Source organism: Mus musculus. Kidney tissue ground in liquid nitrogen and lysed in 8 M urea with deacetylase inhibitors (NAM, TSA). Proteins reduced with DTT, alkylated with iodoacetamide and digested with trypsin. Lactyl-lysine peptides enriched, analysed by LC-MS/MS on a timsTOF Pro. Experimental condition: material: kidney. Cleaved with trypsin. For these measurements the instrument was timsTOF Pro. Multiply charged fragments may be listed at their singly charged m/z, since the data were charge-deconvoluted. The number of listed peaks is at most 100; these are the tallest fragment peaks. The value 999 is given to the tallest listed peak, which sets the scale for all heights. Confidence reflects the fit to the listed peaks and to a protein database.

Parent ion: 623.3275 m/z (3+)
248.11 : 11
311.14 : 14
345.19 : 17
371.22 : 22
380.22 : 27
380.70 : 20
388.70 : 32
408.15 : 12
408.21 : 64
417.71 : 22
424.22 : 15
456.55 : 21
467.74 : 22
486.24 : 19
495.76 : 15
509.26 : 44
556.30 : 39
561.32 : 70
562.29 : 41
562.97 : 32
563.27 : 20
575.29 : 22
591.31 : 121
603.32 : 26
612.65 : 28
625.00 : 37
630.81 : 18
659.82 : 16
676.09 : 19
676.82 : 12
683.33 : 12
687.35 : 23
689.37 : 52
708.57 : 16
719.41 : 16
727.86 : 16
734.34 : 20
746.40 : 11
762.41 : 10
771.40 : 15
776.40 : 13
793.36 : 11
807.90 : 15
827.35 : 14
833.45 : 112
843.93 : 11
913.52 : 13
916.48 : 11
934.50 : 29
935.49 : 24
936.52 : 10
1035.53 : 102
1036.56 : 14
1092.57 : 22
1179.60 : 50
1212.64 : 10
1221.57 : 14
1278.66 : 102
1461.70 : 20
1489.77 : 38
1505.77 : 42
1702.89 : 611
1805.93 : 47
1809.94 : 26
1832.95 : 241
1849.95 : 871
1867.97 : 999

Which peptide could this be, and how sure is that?
VHGPGIQSGTTNKPNK(+86.04)F (confidence 90%)

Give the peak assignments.
345.19 → b7^2
380.22 → y2
388.70 → b8^2
408.21 → b9-H2O^2
467.74 → b10^2
509.26 → b11-H2O^2
561.32 → b6
575.29 → b12^2
591.31 → y4
630.81 → b13-NH3^2
689.37 → b7
719.41 → y5
776.40 → b8
807.90 → y15-NH3^2
833.45 → y6
916.48 → b10-H2O
934.50 → y7
1035.53 → b11
1092.57 → y9
1179.60 → y10
1702.89 → b16
1867.97 → precursor

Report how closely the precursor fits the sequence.
theoretical_mz=623.3269; error=+1.0 ppm.

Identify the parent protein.
Filamin-A (Flna, Q8BTM8), residues 1360 to 1376.